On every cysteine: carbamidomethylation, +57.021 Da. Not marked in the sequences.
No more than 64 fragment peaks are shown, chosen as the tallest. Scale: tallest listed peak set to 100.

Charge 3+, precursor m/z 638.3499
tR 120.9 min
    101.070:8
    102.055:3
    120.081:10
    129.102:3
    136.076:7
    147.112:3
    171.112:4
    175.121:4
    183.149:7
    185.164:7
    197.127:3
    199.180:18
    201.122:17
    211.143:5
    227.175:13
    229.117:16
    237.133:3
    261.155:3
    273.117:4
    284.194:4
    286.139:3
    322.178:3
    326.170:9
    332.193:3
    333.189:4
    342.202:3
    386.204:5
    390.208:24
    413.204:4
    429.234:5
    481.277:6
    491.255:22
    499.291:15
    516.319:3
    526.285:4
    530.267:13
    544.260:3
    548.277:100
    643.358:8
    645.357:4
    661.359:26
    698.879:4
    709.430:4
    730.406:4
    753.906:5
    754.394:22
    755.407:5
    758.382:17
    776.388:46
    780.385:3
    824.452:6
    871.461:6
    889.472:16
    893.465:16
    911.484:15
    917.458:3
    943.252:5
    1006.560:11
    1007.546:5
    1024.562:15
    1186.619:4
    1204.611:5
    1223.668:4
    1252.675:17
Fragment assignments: y6 at 548.277; y8 at 776.388; y7 at 661.359; y4 at 390.208; y5 at 491.255; a2 at 199.180; internal SL at 201.122; y8-18 at 758.382; b12 at 1252.675; b9-18 at 893.465; internal ID at 229.117; y9 at 889.472; b10 at 1024.562; b9 at 911.484; b5 at 499.291; y6-18 at 530.267; b2 at 227.175; b10-18 at 1006.560; internal PID at 326.170; y7-18 at 643.358; immonium Q at 101.070; internal PI-28 at 183.149; b5-18 at 481.277; b8 at 824.452; y9-18 at 871.461; b10-17 at 1007.546; internal LGSQ at 386.204; y12 at 1204.611; internal PI at 211.143; internal IDSL at 429.234; internal PIDS at 413.204; internal PIDSL at 526.285; y14-18^2 at 698.879; b3 at 284.194; internal LG at 171.112; y3 at 333.189; b7 at 709.430; y12-18 at 1186.619; internal GSQ at 273.117; y1 at 175.121; internal LLD at 342.202; y7-18^2 at 322.178; internal DLG at 286.139
Top candidate: LLGSQPIDSLLDLGTGTGR
Estimated probability: 99%
Mods: none; Chemical formula: C82H141N23O29; Calculated monoisotopic mass: 1912.0266 Da; Intensity explained: 83%; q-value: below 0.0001; Precursor neutral mass: 1912.028 Da

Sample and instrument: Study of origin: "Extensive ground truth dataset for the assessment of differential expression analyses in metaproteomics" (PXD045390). The protease here was trypsin. The instrument was Orbitrap Exploris 480, and the fragmentation method was HCD.